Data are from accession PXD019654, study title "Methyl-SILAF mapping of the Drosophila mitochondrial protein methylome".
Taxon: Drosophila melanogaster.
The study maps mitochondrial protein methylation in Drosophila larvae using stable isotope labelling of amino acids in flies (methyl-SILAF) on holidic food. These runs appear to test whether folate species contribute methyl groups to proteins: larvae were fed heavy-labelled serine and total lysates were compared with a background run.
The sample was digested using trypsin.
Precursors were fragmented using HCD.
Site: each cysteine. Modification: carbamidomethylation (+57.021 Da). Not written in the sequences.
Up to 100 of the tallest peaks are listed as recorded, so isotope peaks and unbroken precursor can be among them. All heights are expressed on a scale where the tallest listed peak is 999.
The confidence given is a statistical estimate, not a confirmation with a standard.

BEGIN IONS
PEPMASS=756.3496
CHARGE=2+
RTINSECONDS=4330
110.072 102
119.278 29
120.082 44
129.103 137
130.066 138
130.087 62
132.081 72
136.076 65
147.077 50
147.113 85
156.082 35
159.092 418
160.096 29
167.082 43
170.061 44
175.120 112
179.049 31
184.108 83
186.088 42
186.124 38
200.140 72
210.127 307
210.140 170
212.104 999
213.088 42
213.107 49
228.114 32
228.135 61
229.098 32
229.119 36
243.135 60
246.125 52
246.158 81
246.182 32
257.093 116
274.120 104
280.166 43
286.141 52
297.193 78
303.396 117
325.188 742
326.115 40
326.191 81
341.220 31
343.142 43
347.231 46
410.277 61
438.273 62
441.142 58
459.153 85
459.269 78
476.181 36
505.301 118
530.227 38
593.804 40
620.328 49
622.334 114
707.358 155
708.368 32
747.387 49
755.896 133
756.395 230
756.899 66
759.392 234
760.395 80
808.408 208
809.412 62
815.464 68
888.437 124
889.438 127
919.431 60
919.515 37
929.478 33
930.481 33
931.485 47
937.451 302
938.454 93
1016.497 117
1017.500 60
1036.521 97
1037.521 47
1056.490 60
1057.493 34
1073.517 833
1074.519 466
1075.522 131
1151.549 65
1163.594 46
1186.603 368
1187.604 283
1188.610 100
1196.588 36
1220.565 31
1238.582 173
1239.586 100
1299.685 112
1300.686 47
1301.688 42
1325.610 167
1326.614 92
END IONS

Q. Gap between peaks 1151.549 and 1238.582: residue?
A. Between the peaks lies a gap of 87.033, matching serine (S), for which the residue mass is 87.032.

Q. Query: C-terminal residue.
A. That is lysine (K).

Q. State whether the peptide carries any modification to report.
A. No, none.

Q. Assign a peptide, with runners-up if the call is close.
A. WSSDVETSDGTSIK
Certainty: 99%

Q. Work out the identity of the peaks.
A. 147.113 -> y1 +K | 347.231 -> y3 +SI | 505.301 -> y5 +GT | 620.328 -> y6 +D | 707.358 -> y7 +S | 808.408 -> y8 +T | 937.451 -> y9 +E | 1036.521 -> y10 +V | 1151.549 -> y11 +D | 1238.582 -> y12 +S | 1325.610 -> y13 +S | 274.120 -> b2 +WS | 476.181 -> b4 +SD | 129.103 -> y1-H2O | 130.087 -> y1-NH3 | 1220.565 -> y12-H2O | 343.142 -> b3-H2O | 246.125 -> a2 | 159.092 -> imm W | 160.096 -> imm W M+1 | 809.412 -> y8 M+1 | 938.454 -> y9 M+1 | 1037.521 -> y10 M+1 | 1239.586 -> y12 M+1 | 1326.614 -> y13 M+1